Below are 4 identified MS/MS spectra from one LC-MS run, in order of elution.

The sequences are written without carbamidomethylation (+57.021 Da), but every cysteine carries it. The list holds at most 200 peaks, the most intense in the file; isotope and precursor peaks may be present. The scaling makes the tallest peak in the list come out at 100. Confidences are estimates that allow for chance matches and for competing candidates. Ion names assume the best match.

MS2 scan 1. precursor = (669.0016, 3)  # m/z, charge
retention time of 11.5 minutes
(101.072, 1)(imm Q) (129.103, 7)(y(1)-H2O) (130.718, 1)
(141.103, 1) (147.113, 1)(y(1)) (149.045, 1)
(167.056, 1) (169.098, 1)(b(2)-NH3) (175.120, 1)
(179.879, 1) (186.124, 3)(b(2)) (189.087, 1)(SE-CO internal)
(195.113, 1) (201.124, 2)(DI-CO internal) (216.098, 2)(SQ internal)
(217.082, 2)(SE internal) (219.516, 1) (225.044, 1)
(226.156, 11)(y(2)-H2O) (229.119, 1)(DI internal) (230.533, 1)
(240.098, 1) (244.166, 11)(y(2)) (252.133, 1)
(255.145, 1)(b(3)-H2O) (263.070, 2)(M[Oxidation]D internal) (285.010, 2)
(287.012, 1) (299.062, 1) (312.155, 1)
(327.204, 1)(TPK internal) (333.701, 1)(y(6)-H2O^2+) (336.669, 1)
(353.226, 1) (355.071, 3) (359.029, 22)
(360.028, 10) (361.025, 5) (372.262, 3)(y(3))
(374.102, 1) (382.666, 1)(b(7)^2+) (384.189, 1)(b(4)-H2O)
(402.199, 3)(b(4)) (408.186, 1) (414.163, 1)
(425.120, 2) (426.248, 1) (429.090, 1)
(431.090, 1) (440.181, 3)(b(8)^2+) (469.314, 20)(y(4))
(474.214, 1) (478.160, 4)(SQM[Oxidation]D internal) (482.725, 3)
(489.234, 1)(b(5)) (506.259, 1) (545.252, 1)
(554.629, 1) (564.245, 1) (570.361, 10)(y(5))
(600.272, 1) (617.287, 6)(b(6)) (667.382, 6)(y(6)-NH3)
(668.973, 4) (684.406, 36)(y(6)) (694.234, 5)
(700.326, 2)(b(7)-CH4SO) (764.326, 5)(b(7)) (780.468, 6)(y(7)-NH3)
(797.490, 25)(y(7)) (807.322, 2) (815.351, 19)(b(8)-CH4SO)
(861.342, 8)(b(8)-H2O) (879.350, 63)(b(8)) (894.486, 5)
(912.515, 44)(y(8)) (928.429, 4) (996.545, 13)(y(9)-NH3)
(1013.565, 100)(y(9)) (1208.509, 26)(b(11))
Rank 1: GKSESQM[Oxidation]DITDINTPKPK (prob. 99%)
Mods: oxidation on M7; Stretches of unproven order: G1-K2, S3-E4

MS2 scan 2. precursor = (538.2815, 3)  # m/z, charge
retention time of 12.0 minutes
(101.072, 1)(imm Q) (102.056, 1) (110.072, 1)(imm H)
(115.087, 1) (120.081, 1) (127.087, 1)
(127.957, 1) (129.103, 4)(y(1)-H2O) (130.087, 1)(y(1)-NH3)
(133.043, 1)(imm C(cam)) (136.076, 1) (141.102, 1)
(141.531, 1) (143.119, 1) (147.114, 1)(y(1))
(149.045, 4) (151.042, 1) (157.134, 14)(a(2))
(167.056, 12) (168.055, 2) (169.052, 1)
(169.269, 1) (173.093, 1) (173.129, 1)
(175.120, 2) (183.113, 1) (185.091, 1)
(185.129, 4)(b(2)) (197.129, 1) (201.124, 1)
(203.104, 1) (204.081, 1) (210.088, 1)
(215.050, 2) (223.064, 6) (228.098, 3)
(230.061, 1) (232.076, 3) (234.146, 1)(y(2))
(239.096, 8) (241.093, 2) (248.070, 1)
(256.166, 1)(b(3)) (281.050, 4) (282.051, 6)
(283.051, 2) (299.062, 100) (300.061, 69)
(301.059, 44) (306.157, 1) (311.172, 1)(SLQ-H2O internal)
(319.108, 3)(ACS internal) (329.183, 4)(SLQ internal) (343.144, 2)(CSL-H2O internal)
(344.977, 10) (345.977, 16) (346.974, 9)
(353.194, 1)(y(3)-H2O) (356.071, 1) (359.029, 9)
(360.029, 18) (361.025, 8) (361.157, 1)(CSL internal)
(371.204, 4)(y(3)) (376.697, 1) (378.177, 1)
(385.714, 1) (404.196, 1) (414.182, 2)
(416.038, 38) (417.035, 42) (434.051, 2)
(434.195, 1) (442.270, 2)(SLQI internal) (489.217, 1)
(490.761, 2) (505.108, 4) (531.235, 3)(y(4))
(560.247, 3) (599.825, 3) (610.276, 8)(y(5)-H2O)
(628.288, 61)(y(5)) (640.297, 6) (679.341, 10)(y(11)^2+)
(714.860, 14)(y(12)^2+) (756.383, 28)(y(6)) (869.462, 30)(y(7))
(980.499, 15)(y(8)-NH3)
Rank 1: AIACSLQIKPCHSK (prob. 99%)
Mods: only the fixed ones; Stretches of unproven order: A1-I2, C4-Q7

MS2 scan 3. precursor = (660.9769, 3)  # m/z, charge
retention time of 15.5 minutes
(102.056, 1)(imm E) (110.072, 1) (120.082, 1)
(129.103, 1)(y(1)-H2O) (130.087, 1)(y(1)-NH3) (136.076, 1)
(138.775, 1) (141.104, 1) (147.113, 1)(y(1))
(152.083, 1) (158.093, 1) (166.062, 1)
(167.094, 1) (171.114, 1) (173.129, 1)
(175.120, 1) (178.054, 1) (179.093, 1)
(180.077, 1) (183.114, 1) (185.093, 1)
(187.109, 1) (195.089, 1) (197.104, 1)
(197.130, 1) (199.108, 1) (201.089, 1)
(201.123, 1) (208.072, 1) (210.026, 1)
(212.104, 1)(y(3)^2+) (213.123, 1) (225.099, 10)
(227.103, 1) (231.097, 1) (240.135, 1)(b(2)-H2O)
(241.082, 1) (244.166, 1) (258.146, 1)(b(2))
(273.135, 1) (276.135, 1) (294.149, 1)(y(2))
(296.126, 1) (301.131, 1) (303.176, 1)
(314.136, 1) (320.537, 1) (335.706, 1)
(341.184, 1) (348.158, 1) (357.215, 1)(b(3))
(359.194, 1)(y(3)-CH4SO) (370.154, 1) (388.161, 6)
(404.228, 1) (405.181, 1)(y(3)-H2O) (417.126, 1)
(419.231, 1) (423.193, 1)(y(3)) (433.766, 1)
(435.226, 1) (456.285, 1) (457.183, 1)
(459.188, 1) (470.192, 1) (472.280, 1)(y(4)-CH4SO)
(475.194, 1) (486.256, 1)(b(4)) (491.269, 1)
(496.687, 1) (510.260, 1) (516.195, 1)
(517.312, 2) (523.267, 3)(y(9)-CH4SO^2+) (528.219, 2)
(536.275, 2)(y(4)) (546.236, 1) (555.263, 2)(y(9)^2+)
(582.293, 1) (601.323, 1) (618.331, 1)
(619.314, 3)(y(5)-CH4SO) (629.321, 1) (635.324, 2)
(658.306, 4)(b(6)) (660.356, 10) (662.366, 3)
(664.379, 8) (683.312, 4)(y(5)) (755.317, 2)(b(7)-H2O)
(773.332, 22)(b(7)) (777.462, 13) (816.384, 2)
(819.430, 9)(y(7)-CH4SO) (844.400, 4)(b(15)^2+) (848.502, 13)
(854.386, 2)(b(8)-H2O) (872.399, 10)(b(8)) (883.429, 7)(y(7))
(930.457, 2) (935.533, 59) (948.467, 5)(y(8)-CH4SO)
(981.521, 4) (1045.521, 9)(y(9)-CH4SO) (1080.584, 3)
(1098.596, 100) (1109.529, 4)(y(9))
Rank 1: KEVEGDDVPESIM[Oxidation]LEM[Oxidation]K (prob. 90%)
Mods: oxidation on M13 and oxidation on M16; Stretches of unproven order: K1-E2, G5-D6, P9-E10, S11-I12
Probably co-isolated: SHYSAIFITQR [z=2] - y(1) 175.120, b(2) 225.099, y(2) 303.176, b(3) 388.161, y(3) 404.228, b(4) 475.194, y(4) 517.312, y(5) 664.379, y(6) 777.462, y(7) 848.502, y(8) 935.533, y(9) 1098.596

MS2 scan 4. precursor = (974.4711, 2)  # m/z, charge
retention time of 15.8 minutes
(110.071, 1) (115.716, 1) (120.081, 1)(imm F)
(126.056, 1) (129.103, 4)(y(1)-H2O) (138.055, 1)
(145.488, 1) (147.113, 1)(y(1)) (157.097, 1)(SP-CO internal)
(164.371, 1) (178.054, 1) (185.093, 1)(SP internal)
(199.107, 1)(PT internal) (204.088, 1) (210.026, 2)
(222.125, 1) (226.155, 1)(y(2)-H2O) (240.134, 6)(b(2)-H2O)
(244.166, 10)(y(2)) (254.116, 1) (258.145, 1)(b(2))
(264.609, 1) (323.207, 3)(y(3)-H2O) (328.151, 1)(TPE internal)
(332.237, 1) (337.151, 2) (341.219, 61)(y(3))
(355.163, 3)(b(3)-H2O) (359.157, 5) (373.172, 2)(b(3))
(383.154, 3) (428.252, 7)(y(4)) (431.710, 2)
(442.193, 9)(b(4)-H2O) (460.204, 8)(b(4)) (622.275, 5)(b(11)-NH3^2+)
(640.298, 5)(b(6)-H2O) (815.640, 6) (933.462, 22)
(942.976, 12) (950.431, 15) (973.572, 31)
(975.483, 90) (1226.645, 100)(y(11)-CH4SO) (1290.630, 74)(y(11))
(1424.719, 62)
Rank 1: EKDSPTPETFQM[Oxidation]LSPPK (prob. 90%)
Mods: oxidation on M12; Stretches of unproven order: E1-K2, P5-T6, P7-L13

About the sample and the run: The proteins were cleaved with trypsin.